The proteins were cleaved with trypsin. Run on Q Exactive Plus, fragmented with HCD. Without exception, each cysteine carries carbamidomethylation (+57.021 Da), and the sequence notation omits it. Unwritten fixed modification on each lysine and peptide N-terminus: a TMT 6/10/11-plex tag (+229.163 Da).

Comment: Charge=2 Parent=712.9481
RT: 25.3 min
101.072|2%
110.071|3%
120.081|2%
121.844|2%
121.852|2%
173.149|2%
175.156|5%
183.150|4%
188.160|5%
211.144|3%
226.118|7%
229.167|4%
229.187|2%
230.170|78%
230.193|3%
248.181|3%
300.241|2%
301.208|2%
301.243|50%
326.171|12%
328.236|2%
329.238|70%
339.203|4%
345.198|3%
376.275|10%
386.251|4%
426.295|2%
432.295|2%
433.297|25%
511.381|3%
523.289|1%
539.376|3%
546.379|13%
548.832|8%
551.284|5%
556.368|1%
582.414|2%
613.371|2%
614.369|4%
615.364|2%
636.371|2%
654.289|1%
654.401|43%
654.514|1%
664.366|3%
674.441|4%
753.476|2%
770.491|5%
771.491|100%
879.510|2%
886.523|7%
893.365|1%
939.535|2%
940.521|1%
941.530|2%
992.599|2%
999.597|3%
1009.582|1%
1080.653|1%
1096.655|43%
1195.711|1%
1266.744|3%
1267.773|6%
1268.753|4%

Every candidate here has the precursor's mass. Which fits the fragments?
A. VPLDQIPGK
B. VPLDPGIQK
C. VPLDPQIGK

The answer is VPLDPQIGK, option C. The b and y ions that match come to 13 for A, 12 for B and 16 for C.

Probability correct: 99%
What each peak is:
ion	m/z
immonium Q	101.072
internal-PL-CO	183.150
internal-PL	211.144
internal-PQ	226.118
cleaved tag	230.170
a1	301.243
internal-PLD	326.171
b1	329.238
internal-PQI	339.203
y1	376.275
y5^2	386.251
b2	426.295
y2	433.297
a3	511.381
b3	539.376
y3	546.379
y8^2	548.832
internal-PLDPQ	551.284
b4	654.401
internal-PLDPQI	664.366
y4	674.441
y5	771.491
b6	879.510
y6	886.523
b7	992.599
y7	999.597
y8	1096.655